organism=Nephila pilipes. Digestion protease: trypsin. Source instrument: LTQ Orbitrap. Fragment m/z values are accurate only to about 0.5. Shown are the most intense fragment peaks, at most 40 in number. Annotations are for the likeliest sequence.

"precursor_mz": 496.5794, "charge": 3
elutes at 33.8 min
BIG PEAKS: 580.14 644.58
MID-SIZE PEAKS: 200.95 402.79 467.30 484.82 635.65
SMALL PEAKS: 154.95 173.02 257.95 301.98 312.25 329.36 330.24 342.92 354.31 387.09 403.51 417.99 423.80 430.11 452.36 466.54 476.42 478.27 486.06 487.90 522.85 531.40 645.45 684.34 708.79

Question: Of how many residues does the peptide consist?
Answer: 12 amino acid residues.

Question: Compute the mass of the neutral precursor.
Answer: Evaluating 3 × (m/z − 1.00728) gives 1486.716 Da.

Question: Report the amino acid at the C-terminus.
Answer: Arginine, R.

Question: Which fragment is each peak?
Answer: y5++ (329.36), y6++ (402.79), y9++ (580.14), y10++ (644.58), y10+++ (430.11), b2 (200.95), b3 (330.24), b6 (684.34), y10-H2O++ (635.65), a2 (173.02)

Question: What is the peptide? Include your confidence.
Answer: AEEPQEFRPQTR
Confidence: 0.99

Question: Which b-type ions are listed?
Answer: b2, b3 and b6.

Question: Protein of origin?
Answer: Uncharacterized protein (AVEN_10361_1, A0A8X6T7G4), residues 735 to 746.

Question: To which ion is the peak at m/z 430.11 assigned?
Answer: The signal at m/z 430.11 is annotated y10+++: the last 10 residues (EPQEFRPQTR), charge 3+.